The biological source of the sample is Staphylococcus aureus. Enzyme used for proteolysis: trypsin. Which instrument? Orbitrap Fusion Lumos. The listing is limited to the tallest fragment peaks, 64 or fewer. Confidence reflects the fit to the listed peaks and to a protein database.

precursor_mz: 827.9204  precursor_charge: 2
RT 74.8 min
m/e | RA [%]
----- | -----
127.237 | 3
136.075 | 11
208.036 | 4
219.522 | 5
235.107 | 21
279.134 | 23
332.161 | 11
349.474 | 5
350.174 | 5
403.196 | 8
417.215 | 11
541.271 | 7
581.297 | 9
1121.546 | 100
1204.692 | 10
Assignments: 581.297 [y5]; 1121.546 [y10]; 235.107 [b2 +YA]; 417.215 [b4-H2O]; 136.075 [Imm-Y]
Sequence: YAISVPDSLQYAAEK [0.60]
Observed mass: 1653.826 Da